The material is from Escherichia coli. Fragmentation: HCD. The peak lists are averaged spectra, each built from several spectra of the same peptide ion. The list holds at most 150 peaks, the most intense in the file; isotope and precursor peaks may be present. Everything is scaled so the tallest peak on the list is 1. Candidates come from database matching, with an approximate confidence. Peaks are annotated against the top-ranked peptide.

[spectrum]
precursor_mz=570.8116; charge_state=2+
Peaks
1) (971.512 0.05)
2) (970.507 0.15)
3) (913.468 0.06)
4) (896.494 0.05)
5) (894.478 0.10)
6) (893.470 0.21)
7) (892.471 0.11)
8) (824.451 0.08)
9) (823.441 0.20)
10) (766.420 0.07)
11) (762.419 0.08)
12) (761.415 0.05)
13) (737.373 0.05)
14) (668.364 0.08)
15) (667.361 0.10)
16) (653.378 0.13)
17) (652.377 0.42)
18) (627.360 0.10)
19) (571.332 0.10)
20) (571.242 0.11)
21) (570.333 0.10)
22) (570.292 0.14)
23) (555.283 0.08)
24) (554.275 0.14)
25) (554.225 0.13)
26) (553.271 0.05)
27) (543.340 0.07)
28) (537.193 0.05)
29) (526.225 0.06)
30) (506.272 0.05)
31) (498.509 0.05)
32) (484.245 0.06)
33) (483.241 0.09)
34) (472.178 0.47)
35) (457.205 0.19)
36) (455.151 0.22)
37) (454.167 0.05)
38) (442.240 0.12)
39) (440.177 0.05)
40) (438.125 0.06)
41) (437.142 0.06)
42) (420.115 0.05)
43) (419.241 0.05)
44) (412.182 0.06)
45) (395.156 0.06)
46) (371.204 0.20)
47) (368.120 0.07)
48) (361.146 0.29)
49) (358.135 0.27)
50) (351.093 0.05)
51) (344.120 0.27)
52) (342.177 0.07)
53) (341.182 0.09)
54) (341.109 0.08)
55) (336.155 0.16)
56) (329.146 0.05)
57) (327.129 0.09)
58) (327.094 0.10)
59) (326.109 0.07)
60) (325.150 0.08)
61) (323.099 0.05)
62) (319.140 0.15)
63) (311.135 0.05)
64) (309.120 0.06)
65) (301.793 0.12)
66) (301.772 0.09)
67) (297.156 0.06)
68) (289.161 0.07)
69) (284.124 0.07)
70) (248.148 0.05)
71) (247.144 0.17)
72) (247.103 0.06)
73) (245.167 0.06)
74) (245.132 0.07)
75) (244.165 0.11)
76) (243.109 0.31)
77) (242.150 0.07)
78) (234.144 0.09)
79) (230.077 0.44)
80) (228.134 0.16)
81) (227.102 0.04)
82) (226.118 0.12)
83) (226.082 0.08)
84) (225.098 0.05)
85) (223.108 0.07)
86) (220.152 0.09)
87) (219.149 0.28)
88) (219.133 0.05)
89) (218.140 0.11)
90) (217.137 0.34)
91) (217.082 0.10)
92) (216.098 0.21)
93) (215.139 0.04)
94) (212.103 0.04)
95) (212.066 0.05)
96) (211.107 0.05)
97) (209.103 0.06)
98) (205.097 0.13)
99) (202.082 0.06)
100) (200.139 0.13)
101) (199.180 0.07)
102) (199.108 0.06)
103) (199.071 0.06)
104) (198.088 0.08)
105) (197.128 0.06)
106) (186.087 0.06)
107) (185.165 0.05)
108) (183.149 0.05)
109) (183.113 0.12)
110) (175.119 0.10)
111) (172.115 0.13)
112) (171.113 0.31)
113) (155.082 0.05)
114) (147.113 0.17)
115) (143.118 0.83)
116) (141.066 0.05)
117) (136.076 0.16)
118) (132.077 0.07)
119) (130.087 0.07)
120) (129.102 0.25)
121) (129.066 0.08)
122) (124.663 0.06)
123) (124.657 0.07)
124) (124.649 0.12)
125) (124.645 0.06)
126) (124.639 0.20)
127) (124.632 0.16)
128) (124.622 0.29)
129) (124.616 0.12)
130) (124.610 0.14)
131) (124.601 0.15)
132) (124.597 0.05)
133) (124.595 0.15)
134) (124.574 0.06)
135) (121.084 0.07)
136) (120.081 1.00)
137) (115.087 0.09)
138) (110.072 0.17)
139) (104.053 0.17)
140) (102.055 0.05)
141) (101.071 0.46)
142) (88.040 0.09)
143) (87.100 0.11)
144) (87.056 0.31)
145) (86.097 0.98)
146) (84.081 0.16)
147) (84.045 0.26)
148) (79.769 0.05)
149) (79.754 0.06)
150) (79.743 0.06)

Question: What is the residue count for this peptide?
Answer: Its length is 11 residues.

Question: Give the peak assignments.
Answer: 147.113 = y1, 234.144 = y2, 371.204 = y3, 442.240 = y4, 652.377 = y6, 766.420 = y7, 823.441 = y8, 970.507 = y9, 171.113 = b2, 129.102 = y1-H2O, 130.087 = y1-NH3, 143.118 = a2, 319.140 = FGN internal, 419.241 = PIAH internal, 506.272 = PIAHS internal, 84.081 = imm. K-NH3, 86.097 = imm. L/I, 87.056 = imm. N, 110.072 = imm. H, 120.081 = imm. F, 87.100 = imm. L/I+i, 121.084 = imm. F+i, 653.378 = y6+i, 824.451 = y8+i, 971.512 = y9+i

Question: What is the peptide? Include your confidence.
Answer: AVFGNPIAHSK (almost certain, 99%)

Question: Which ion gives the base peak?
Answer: What appears at m/z 120.081 is imm. F, namely the immonium ion of phenylalanine.